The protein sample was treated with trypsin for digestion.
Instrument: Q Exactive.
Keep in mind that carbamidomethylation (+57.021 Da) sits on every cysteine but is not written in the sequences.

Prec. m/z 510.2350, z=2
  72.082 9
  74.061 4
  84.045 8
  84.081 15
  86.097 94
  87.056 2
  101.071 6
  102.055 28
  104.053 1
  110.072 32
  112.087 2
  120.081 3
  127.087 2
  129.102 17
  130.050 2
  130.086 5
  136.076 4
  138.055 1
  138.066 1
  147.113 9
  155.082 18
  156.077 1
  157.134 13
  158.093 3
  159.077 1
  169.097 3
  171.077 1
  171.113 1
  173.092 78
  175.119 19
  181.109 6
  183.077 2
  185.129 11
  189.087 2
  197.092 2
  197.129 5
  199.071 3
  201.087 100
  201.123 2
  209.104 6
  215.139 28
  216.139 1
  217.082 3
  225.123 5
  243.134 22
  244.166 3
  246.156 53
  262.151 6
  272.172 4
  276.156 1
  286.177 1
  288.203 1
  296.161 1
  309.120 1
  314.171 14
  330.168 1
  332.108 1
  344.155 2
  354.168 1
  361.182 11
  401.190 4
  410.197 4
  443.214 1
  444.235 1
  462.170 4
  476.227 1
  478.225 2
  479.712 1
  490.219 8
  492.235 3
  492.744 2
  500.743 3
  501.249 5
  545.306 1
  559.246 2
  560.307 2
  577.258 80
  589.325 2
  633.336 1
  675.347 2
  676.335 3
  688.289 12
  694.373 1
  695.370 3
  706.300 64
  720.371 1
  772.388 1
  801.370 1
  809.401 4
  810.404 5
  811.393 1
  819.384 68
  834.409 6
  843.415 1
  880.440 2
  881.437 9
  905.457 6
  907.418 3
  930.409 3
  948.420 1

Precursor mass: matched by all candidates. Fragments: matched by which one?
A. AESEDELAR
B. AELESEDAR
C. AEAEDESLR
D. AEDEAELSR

Select B (AELESEDAR). For the b and y ions, the match counts are 6 for A, 11 for B, 6 for C and 6 for D.

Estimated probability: 99%
Matched peaks: y1 175.12, y2 246.16, y3 361.18, y5 577.26, y6 706.30, y7 819.38, y7++ 410.20, y8 948.42, b2 201.09, b3 314.17, b4 443.21, y1-NH3 158.09, y3-NH3 344.16, y5-H2O 559.25, y6-H2O 688.29, y7-H2O 801.37, y7-H2O++ 401.19, y8-H2O 930.41, b2-H2O 183.08, b3-H2O 296.16, a2 173.09, a3 286.18, int ES-CO 189.09, int ES-H2O 199.07, int EL-CO 215.14, int ES 217.08, int EL-H2O 225.12, int EL 243.13, int LES 330.17, int SED 332.11, immonium E-H2O 84.05, immonium L/I 86.10, immonium E 102.06, immonium R-NH3 112.09